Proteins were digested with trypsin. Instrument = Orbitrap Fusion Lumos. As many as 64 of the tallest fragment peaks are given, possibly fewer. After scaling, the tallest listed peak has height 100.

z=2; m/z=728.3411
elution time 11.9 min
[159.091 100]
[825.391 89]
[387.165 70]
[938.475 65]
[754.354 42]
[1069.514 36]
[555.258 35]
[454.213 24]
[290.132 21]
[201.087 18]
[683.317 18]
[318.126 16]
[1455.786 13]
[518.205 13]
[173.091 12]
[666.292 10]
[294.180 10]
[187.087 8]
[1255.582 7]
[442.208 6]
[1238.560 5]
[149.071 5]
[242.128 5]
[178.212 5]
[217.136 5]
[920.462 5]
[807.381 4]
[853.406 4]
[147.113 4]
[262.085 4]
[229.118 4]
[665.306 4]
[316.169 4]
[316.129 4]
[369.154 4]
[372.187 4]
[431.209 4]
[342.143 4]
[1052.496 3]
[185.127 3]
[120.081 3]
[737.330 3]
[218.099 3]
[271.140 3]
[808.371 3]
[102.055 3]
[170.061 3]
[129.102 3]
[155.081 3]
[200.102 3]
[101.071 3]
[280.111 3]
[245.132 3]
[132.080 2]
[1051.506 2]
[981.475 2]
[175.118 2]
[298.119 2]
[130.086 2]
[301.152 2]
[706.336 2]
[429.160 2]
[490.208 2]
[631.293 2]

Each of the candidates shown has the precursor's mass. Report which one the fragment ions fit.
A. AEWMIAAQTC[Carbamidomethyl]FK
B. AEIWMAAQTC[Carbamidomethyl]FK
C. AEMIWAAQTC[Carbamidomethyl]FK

A

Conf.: 0.99
Annotation: imm(Q) = 101.071, imm(E) = 102.055, imm(F) = 120.081, y1-H2O+ = 129.102, y1-NH3+ = 130.086, y1+ = 147.113, imm(W) = 159.091, a2+ = 173.091, internal-IA = 185.127, internal-AQ = 200.102, b2+ = 201.087, internal-MI-CO = 217.136, internal-MI = 245.132, internal-TC[Carbamidomethyl] = 262.085, internal-AAQ = 271.140, internal-WM-CO = 290.132, y2+ = 294.180, internal-EW-H2O = 298.119, internal-AQT = 301.152, internal-EW = 316.129, internal-MIA = 316.169, internal-WM = 318.126, b3-H2O+ = 369.154, internal-AAQT = 372.187, b3+ = 387.165, internal-WMI = 431.209, y3+ = 454.213, a4+ = 490.208, b4+ = 518.205, y4+ = 555.258, b5+ = 631.293, y5-H2O+ = 665.306, y5-NH3+ = 666.292, y5+ = 683.317, y6-NH3+ = 737.330, y6+ = 754.354, y7-H2O+ = 807.381, y7-NH3+ = 808.371, y7+ = 825.391, y8-H2O+ = 920.462, y8+ = 938.475, y9-H2O+ = 1051.506, y9-NH3+ = 1052.496, y9+ = 1069.514, y10-NH3+ = 1238.560